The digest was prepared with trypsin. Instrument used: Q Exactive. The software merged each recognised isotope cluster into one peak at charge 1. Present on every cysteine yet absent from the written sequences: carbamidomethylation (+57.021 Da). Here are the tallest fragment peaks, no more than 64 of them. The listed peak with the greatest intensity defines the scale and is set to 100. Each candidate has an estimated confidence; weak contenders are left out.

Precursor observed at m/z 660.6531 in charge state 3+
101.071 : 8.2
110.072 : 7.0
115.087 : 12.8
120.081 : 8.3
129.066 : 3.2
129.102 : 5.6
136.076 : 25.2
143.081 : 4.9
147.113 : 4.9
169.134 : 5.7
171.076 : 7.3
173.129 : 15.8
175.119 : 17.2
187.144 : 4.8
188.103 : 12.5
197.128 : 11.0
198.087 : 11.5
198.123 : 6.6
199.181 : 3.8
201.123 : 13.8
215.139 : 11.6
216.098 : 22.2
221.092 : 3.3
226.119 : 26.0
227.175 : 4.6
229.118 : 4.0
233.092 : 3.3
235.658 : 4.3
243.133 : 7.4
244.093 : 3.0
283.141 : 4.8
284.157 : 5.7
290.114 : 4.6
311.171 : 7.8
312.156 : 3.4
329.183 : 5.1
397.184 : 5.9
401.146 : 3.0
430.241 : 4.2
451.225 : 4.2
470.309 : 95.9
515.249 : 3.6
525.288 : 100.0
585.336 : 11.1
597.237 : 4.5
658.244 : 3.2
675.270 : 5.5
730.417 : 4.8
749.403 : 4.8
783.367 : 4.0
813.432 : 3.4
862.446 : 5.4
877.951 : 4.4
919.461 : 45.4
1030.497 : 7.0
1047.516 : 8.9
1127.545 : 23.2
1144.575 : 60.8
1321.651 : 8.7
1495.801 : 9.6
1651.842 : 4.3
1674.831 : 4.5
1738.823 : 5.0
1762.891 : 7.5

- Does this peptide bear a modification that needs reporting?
  Nope.

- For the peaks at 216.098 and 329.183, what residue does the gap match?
  The separation is 113.085, consistent with leucine or isoleucine (L/I) at residue mass 113.084.

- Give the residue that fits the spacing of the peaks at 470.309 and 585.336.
  The interval measures 115.027 and matches aspartate (D), residue mass 115.027.

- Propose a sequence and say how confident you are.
  NTIEGYSAPQGNYDPVVR
Confidence: 0.99

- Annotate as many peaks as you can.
  imm(Q) = 101.071 | imm(Y) = 136.076 | PV-CO internal = 169.134 | y1 = 175.119 | TI-CO internal = 187.144 | a2 = 188.103 | PV internal = 197.128 | b2-H2O = 198.087 | PQ-CO internal = 198.123 | TI internal = 215.139 | b2 = 216.098 | GY internal = 221.092 | PQ internal = 226.119 | y4++ = 235.658 | IE internal = 243.133 | PQG internal = 283.141 | b3-H2O = 311.171 | b3-NH3 = 312.156 | b3 = 329.183 | PQGN internal = 397.184 | y8-H2O++ = 451.225 | y4 = 470.309 | b5 = 515.249 | y5 = 585.336 | PQGNYD internal = 675.270 | y7 = 862.446 | y8 = 919.461 | y9-NH3 = 1030.497 | y9 = 1047.516 | y10-NH3 = 1127.545 | y10 = 1144.575

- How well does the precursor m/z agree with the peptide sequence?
  The expected m/z is 660.6534, making the error -0.5 ppm.

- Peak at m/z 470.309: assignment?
  What appears at m/z 470.309 is y4, namely the last 4 residues (PVVR), charge 1+.

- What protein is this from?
  5,6-dihydroxyindole-2-carboxylic acid oxidase (tyrp1b, Q6DGE4), residues 347 to 364.

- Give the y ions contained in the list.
  y1, y4, y5, y7, y8, y9 and y10.